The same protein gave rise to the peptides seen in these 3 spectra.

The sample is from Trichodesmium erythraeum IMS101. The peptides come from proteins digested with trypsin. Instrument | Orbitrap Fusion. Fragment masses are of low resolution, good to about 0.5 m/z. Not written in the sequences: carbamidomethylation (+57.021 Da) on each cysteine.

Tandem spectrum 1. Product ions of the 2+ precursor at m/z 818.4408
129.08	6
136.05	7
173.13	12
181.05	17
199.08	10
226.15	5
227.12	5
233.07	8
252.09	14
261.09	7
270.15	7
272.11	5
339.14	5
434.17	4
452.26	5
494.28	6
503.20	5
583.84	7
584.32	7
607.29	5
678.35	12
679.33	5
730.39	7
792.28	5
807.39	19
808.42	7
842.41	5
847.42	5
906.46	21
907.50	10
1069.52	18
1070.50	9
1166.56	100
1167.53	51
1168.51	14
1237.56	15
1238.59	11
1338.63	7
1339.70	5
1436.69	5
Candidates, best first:
#1 SLPTAPYVEALTFAR (prob. 99%)
Annotated peaks:
129.08	6	?
136.05	7	immonium Y
173.13	12	a2
181.05	17	?
199.08	10	?
226.15	5	?
227.12	5	?
233.07	8	?
252.09	14	?
261.09	7	?
270.15	7	a3
272.11	5	?
339.14	5	?
434.17	4	?
452.26	5	b5-18
494.28	6	y4
503.20	5	?
583.84	7	y10(2+)
584.32	7	?
607.29	5	y5
678.35	12	y6
679.33	5	y6 M+1
730.39	7	b7
792.28	5	?
807.39	19	y7
808.42	7	y7 M+1
842.41	5	?
847.42	5	?
906.46	21	y8
907.50	10	y8 M+1
1069.52	18	y9
1070.50	9	y9 M+1
1166.56	100	y10
1167.53	51	y10 M+1
1168.51	14	?
1237.56	15	y11
1238.59	11	y11 M+1
1338.63	7	y12
1339.70	5	y12 M+1
1436.69	5	?

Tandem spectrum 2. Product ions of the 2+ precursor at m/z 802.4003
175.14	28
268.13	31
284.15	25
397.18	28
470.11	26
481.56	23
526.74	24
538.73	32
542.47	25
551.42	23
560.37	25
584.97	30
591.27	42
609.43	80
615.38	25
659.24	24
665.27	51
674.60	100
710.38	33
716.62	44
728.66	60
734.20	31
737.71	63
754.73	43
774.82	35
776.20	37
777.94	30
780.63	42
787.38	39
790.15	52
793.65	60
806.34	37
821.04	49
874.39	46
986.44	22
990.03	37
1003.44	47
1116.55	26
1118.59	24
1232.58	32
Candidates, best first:
#1 PSTSDLESVQGSIQR (prob. 99%)
Annotated peaks:
175.14	28	y1
268.13	31	b3-18
284.15	25	?
397.18	28	?
470.11	26	b5-18
481.56	23	?
526.74	24	?
538.73	32	?
542.47	25	?
551.42	23	?
560.37	25	y5
584.97	30	?
591.27	42	?
609.43	80	?
615.38	25	?
659.24	24	?
665.27	51	?
674.60	100	?
710.38	33	y13(2+)
716.62	44	?
728.66	60	?
734.20	31	?
737.71	63	?
754.73	43	?
774.82	35	?
776.20	37	?
777.94	30	?
780.63	42	?
787.38	39	y7
790.15	52	?
793.65	60	prec-18(2+)
806.34	37	?
821.04	49	?
874.39	46	y8
986.44	22	y9-17
990.03	37	?
1003.44	47	y9
1116.55	26	y10
1118.59	24	?
1232.58	32	?

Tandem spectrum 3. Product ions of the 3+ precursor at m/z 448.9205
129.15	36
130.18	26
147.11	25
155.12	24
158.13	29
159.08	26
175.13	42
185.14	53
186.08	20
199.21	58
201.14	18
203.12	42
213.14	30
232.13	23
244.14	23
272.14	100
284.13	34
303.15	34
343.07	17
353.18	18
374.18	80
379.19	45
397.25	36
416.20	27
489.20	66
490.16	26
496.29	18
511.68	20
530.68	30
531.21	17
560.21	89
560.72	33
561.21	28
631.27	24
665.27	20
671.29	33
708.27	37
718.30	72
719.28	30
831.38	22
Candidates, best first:
#1 VITTVISAADAAGR (prob. 99%)
Annotated peaks:
129.15	36	?
130.18	26	?
147.11	25	?
155.12	24	?
158.13	29	?
159.08	26	?
175.13	42	y1
185.14	53	a2
186.08	20	?
199.21	58	?
201.14	18	?
203.12	42	?
213.14	30	b2
232.13	23	y2
244.14	23	?
272.14	100	?
284.13	34	?
303.15	34	y3
343.07	17	?
353.18	18	?
374.18	80	y4
379.19	45	?
397.25	36	b4-18
416.20	27	y9(2+)
489.20	66	y5
490.16	26	y5 M+1
496.29	18	b5-18
511.68	20	?
530.68	30	?
531.21	17	?
560.21	89	y6
560.72	33	?
561.21	28	?
631.27	24	y7
665.27	20	?
671.29	33	?
708.27	37	?
718.30	72	y8
719.28	30	y8 M+1
831.38	22	y9

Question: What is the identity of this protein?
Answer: Phycobilisome protein (Tery_0996, Q117F0).

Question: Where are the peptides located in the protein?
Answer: VITTVISAADAAGR (4-17), PSTSDLESVQGSIQR (19-33), SLPTAPYVEALTFAR (121-135).

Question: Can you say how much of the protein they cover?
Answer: Of 164 residues, they cover 44 (27%).